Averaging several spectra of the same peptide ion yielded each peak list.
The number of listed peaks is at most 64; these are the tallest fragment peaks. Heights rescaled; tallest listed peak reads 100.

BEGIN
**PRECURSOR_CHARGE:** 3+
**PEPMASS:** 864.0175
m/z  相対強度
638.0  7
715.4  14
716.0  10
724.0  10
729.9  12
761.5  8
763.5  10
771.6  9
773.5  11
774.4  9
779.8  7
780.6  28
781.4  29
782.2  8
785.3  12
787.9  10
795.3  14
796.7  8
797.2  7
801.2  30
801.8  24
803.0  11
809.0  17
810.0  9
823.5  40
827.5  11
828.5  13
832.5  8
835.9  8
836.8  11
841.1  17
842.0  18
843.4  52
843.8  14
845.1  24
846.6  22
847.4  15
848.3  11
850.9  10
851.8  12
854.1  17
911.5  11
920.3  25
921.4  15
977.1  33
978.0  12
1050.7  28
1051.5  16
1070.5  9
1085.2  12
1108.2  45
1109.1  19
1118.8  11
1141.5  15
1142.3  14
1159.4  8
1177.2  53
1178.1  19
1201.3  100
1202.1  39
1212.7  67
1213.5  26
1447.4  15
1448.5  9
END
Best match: TSVSDFSGYTNM[+15.9949]M[+15.9949]SDVSEPC[+57.0215]STR
ID confidence: 90%
Alternative assignments: n/a
Modifications: oxidation on M12, oxidation on M13 and carbamidomethylation on C20
Molecular formula: C103H160N28O44S3
Monoisotopic mass: 2589.0305 Da
Order not fixed by the main ion series: T1-S2, V3-S4, D5-G8, M12-D15, V16-R23
Ion assignments:
| m/z | ion |
|---|---|
| 773.5 | y(13)++ |
| 823.5 | y(14)++ |
| 1108.2 | y(19)++ |
| 1201.3 | y(21)++ |
| 781.4 | b(8) |
| 1159.4 | b(11) |
| 828.5 | b(15)++ |
| 977.1 | b(18)-H2O++ or y(17)++ |

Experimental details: The sample was taken from Rattus norvegicus. Note that fragmentation was by CID. Fragment m/z values are accurate only to about 0.5.